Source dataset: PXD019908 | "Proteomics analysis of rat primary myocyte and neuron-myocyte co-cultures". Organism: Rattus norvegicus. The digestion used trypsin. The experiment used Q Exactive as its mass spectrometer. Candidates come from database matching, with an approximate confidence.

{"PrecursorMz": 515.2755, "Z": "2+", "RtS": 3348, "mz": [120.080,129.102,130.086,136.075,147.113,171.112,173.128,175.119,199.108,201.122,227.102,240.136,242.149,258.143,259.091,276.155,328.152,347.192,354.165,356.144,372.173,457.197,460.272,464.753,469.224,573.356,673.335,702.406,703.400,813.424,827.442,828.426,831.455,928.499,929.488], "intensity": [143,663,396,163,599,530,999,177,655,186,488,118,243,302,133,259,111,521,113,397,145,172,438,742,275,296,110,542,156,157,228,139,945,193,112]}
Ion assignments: 147.113 y1+ +K, 276.155 y2+ +E, 347.192 y3+ +A, 460.272 y4+ +L, 573.356 y5+ +I, 702.406 y6+ +E, 831.455 y7+ +E, 928.499 y8+ +P, 464.753 y8++, 199.108 b2+ +TP, 328.152 b3+ +E, 457.197 b4+ +E, 129.102 y1-H2O+, 130.086 y1-NH3+, 258.143 y2-H2O+, 813.424 y7-H2O+, 171.112 a2+, 227.102 int. PE, 259.091 int. EE, 356.144 int. PEE
Interpretation: TPEEILAEK
Est. probability: 99%
PTMs: none
Calculated mass: 1028.5390 Da
Mass error: -2.5 ppm
Cleavages seen: 8 of 8
Precursor neutral mass: 1028.536 Da
Residues whose order the peaks leave open: none